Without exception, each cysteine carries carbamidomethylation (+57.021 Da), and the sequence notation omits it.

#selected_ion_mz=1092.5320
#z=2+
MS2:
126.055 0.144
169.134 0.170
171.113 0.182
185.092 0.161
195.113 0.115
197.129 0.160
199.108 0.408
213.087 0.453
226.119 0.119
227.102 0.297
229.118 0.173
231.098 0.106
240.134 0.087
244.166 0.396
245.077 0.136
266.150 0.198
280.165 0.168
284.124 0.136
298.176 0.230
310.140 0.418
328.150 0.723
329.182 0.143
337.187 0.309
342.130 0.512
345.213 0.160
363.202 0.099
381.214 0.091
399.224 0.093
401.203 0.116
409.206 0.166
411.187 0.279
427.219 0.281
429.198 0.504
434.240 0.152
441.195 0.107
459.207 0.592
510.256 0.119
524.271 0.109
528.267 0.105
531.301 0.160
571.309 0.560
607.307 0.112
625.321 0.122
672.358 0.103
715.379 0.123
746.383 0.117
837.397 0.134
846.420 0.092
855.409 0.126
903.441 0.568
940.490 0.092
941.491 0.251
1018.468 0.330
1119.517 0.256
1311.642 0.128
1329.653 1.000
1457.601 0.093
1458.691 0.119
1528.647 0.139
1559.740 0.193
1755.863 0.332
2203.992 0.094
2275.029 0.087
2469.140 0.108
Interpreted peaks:
mz,ion
244.166,y2
345.213,y3
571.309,y5
672.358,y6
846.420,y8
903.441,y9
1018.468,y10
1119.517,y11
1329.653,y13
1458.691,y14
1559.740,y15
1755.863,y17
199.108,b2
328.150,b3
429.198,b4
625.321,b6
855.409,b8
1311.642,y13-H2O
310.140,b3-H2O
411.187,b4-H2O
607.307,b6-H2O
837.397,b8-H2O
171.113,a2
401.203,a4
169.134,internal-PV-CO
197.129,internal-PV
213.087,internal-ET-H2O
227.102,internal-PE
231.098,internal-ET
280.165,internal-TPV-H2O
298.176,internal-TPV
399.224,internal-TPVT
427.219,internal-ETPV
524.271,internal-PETPV
Best match: TPETPVTEPITN(deam)GSSTPETPK [99%]
Modifications: deamidation on N12 | Calculated monoisotopic mass: 2183.0481 Da | Error: +0.6 ppm | Bond coverage: 14 of 20 | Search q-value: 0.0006 | Measured neutral mass: 2183.049 Da | Residues whose order the peaks leave open: T1-P2, P5-V6, P9-I10, P17-E18, P20-K21

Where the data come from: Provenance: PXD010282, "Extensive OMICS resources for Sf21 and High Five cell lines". Species in the dataset: Spodoptera frugiperda and Trichoplusia ni. Sample conditions: strain: Sf21; material: cells; extract: tryptic peptides, high pH reversed-phase prefractionated; method: MaxQuant Andromeda peak list, HCD FTMS. Proteolysis was carried out with trypsin. Processing: isotope clusters collapsed and converted to charge 1; other peaks left as measured.